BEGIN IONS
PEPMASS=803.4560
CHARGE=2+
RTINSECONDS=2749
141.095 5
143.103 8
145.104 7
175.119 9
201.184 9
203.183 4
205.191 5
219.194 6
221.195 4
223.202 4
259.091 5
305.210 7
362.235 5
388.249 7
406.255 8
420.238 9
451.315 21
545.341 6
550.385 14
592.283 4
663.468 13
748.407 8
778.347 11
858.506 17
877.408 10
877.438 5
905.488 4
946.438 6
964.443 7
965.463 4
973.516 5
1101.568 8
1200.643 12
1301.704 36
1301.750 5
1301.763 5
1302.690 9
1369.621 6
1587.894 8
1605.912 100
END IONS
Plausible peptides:
1. (itraq8)-TVQDALESLVAR, confident, 99%
PTMs: an iTRAQ 8-plex tag on the N-terminus | Monoisotopic mass: 1604.9040 Da | Precursor mass error: -4.1 ppm | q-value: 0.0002 | Protein: Ubiquitin carboxyl-terminal hydrolase (USP10, A0ABI7WIR1) | Location: 819-830 | Taxon: Felis catus | Precursor neutral mass: 1604.897 Da | Order not fixed by the main ion series: A5-E7, S8-A11
Peak identities:
m/z 175.119: y1
m/z 545.341: y5
m/z 858.506: y8
m/z 973.516: y9
m/z 1101.568: y10
m/z 1200.643: y11
m/z 406.255: b1
m/z 748.407: b4
m/z 305.210: intact tag

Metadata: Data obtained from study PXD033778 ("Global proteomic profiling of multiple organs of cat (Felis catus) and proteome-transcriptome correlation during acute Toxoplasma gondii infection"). The sample was obtained from Felis catus. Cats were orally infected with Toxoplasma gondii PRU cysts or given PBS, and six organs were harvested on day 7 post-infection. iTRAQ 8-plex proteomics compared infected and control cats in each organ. Recorded for this sample: time: 7 days post-infection. The proteins underwent trypsin digestion. Run on TripleTOF 5600.